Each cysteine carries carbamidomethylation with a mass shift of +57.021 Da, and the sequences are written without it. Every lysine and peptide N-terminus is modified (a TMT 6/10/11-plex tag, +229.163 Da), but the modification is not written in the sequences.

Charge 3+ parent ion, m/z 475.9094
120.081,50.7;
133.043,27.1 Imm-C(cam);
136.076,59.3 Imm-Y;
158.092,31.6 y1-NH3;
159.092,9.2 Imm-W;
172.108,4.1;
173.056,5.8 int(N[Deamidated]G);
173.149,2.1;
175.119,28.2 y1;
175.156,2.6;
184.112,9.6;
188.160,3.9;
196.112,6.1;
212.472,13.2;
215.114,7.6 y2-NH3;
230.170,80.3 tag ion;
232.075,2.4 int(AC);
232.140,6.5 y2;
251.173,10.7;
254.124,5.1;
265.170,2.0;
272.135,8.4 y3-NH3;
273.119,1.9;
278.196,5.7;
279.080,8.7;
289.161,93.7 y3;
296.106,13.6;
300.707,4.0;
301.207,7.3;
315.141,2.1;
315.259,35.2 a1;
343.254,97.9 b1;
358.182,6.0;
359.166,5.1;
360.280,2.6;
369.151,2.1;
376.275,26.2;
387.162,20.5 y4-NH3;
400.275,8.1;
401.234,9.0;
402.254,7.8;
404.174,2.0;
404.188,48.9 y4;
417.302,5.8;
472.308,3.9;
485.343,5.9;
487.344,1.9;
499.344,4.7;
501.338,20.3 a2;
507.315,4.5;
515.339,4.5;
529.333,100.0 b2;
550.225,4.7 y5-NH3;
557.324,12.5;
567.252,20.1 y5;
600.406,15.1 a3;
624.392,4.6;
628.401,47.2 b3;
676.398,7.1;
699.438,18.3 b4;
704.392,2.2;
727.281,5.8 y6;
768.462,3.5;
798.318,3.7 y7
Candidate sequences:
1. LWVACYN[Deamidated]GGR, probability 0.99
Molecular formula: C61[13C]4H97N16[15N]O17S
Calculated monoisotopic mass: 1424.7074 Da
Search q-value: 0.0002
Observed mass: 1424.706 Da
Stretches of unproven order: none

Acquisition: Sampled organism(s): Mus musculus. Conditions of this sample: material: liver. Cleaved with trypsin. The instrument used was Q Exactive HF.